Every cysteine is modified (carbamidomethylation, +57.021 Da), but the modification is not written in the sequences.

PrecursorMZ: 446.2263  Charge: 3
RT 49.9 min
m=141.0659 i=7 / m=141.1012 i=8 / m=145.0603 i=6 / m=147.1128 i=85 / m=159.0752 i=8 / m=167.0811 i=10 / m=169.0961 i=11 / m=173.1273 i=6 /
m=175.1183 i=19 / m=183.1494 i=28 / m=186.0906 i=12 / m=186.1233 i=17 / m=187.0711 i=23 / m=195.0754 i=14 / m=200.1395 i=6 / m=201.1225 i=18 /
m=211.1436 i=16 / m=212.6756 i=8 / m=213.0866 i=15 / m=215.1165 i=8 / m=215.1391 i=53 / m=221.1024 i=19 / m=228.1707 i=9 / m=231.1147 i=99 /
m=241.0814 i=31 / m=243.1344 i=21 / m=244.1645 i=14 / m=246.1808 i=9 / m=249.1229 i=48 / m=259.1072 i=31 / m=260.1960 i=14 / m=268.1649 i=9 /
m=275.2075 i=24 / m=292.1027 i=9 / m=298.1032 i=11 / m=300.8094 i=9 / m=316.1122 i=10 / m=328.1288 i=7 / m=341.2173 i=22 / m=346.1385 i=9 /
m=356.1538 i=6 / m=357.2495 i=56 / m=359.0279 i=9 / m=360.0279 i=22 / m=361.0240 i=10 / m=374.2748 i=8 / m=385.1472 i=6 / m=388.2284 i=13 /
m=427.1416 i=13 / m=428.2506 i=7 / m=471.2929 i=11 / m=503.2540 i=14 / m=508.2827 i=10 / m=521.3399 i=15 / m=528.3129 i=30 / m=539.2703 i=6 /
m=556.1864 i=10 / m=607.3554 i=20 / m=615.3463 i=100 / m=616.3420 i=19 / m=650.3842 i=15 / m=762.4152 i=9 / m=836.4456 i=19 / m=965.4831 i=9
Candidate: LEEEGEEFVKK, 0.99
Modifications: none; Theoretical neutral mass: 1335.6558 Da; Precursor mass error: +0.9 ppm; Matched intensity: 27%; Order not fixed by the main ion series: L1-E2, G5-E6
Identified fragments: [(147.1128, "y1"), (215.1391, "a2"), (243.1344, "b2"), (275.2075, "y2"), (298.1032, "int EEG-H2O"), (316.1122, "int EEG"), (357.2495, "y3-NH3"), (374.2748, "y3"), (521.3399, "y4"), (650.3842, "y5"), (762.4152, "y6-NH3"), (836.4456, "y7"), (965.4831, "y8")]

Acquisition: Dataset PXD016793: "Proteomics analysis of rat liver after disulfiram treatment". Species: Rattus norvegicus. Recorded for this sample: strain: Sprague-Dawley; material: liver; treatment: disulfiram; dose: 100 mg/kg body weight; medium: standard diet; time: 12 weeks. Digestion was done with trypsin. The instrument in this experiment was Q Exactive; ions were fragmented by HCD.